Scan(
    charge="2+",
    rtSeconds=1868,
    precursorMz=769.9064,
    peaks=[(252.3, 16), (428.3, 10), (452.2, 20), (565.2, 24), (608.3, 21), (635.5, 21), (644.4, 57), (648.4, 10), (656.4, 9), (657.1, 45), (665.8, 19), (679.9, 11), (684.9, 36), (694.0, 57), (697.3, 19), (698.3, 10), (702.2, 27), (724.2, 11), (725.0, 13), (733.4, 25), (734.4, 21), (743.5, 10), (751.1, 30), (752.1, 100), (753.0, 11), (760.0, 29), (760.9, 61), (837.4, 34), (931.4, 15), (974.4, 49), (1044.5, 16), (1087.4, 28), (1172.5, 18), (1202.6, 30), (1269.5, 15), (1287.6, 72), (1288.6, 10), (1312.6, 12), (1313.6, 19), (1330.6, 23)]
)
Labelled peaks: 1287.6 b11+, 760.9 precursor-H2O++, 644.4 b11++, 694.0 b12++, 974.4 y8+, 837.4 y7+, 1202.6 y10+, 1087.4 y9+, 702.2 b6+, 565.2 b5+, 1330.6 y11+, 608.3 y5+, 452.2 b4+, 1313.6 y11-NH3+, 665.8 y11++, 1172.5 b10+, 252.3 y2+, 1044.5 b9+, 1269.5 b11-H2O+, 931.4 b8+, 1312.6 y11-H2O+, 1288.6 b11+ 13C
Peptide matches:
  AHQDIHTQLQDVK[Label:13C(6)] [99%]
Mods: a heavy SILAC label on K13 | Elemental formula: C59[13C]6H105N21O22 | Precursor error: +2.5 ppm | Cleavages seen: 10 of 12 | Source protein: Golgi integral membrane protein 4 (Golim4, Q8BXA1) | Position in protein: 188-200 | Precursor neutral mass: 1537.798 Da | Order not shown by the fragments: A1-H2, T7-Q8

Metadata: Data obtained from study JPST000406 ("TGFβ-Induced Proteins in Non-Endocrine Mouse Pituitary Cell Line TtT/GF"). The sample originates from Mus musculus. Experimental condition: strain: TtT/GF; material: cultured cells; silac mix: vehicle (light) and SB431542 TGFβ receptor I inhibitor (heavy); fraction: fraction 12. Enzyme: trypsin. Instrument: LTQ Orbitrap. Expect fragment mass errors of up to 0.5 m/z.